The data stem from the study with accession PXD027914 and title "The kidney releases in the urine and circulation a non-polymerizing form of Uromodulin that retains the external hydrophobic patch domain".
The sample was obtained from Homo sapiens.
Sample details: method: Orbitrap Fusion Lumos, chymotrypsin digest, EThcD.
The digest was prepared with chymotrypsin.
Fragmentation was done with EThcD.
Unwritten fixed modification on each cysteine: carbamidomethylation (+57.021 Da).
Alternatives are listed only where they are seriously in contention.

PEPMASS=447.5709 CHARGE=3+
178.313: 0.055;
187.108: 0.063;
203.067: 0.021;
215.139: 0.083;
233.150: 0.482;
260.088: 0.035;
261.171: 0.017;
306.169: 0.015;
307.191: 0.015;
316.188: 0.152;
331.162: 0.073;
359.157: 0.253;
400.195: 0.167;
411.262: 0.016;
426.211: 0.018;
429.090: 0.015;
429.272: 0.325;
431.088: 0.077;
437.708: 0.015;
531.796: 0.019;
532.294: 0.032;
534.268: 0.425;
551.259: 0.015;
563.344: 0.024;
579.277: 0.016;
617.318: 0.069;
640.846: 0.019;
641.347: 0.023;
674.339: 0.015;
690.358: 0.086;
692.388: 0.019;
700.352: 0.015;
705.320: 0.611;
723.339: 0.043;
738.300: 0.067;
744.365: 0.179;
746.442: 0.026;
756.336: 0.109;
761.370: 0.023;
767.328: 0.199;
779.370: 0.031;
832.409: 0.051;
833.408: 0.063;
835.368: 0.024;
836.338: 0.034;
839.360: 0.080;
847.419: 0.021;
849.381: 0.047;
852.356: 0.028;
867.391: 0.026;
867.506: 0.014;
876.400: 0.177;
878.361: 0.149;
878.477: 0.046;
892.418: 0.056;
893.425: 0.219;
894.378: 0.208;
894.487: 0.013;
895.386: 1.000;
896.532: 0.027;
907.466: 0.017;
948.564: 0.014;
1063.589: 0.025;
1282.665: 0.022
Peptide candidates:
1. DFDRVEKRLY (probable, 90%)
Theoretical neutral mass: 1339.6884 Da | Precursor error: +1.8 ppm | Intensity explained: 3% | Bonds covered: 5 of 9 | Source protein: Low-density lipoprotein receptor-related protein 2 (LRP2, P98164) | Position in protein: 3233-3242 | Taxon: Homo sapiens | Measured neutral mass: 1339.691 Da
Matched peaks:
z8++	531.796
c4	551.259
z4	563.344
z5	692.388
c6	779.370
c7	907.466
z7+H	948.564
z8+H	1063.589
Apparently also in the isolation window: DSGVPDRF/2 at m/z 446.71, with b2 203.067, b3 260.088, b4 359.157, y4 534.268, y6 690.358